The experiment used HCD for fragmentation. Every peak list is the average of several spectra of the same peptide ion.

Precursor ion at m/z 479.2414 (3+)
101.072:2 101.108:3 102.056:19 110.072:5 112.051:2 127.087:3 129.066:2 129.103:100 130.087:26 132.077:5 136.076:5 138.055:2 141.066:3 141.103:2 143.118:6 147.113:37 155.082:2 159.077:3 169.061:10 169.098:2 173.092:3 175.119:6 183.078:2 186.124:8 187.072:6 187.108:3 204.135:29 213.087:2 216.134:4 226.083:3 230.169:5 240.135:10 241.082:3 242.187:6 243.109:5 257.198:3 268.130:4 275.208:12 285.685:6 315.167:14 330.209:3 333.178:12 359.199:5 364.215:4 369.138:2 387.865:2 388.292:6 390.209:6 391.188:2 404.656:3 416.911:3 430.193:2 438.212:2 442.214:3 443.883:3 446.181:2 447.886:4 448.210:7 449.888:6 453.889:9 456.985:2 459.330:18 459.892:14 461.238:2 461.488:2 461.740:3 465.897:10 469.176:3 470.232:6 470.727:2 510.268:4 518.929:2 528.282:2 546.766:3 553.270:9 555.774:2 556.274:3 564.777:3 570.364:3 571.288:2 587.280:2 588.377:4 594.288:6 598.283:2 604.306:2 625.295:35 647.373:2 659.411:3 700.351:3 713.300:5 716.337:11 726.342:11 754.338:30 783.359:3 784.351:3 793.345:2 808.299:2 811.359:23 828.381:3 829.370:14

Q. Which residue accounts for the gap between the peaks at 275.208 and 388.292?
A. Observed 113.084, residue mass 113.084, matched to leucine or isoleucine (L/I).

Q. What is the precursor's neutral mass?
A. The expression (m/z − 1.00728) × 3 evaluates to 1434.702 Da.

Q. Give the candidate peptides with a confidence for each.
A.
1. EGVSKDD(+45.99)AEALKK (prob. 0.99)

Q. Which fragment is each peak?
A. 147.113 y1, 275.208 y2, 388.292 y3, 459.330 y4, 230.169 y4(2+), 588.377 y5, 659.411 y6, 330.209 y6(2+), 187.072 b2, 129.103 y1-H2O, 130.087 y1-NH3, 257.198 y2-H2O, 570.364 y5-H2O, 285.685 y5-H2O(2+), 169.061 b2-H2O, 268.130 b3-H2O, 598.283 b6-H2O, 102.056 a1, 159.077 a2, 101.108 imm(K)